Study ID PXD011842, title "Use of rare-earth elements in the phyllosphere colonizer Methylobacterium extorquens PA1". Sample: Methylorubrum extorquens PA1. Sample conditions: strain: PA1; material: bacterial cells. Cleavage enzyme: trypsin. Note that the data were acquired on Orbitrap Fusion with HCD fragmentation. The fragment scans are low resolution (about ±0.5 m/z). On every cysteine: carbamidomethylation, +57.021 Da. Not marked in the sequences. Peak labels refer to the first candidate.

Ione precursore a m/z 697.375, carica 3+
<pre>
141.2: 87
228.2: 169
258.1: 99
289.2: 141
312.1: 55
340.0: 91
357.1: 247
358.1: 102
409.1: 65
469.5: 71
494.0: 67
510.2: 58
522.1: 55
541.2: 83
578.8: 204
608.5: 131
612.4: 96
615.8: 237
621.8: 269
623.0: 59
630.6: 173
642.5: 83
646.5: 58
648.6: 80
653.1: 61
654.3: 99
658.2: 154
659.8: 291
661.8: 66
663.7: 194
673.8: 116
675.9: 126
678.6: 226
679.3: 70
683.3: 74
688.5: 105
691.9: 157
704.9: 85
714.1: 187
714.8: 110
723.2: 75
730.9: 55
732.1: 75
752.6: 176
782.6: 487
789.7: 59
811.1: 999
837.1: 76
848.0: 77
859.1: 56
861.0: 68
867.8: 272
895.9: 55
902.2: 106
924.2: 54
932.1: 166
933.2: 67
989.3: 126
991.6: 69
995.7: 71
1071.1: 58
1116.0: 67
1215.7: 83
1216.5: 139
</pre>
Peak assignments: 289.2 = y2 +NR, 630.6 = y5 +LVE, 678.6 = y12²⁺, 714.1 = y13²⁺ +A, 782.6 = y14²⁺ +H, 522.1 = y14³⁺, 811.1 = y15²⁺ +G, 541.2 = y15³⁺, 867.8 = y16²⁺ +L, 578.8 = y16³⁺, 932.1 = y17²⁺ +E, 989.3 = y18²⁺ +N, 659.8 = y18³⁺, 228.2 = b2 +LN, 357.1 = b3 +E, 673.8 = b13²⁺, 730.9 = b14²⁺ +D, 837.1 = b16²⁺ +LV, 704.9 = y13-H2O²⁺, 612.4 = y5-H2O or y11-H2O²⁺, 621.8 = y11²⁺ or y17³⁺
Peptide: LNELGHANGIGRLDLVENR (0.99)
Mods: none
Theoretical neutral mass: 2089.1028 Da
Explained intensity: 54%
Protein: Argininosuccinate synthase (argG, A0A1S1P3R3)
Position in protein: 256-274
Organism: Methylorubrum extorquens
Precursor neutral mass: 2089.103 Da
Order not fixed by the main ion series: N8-L13, L15-V16, N18-R19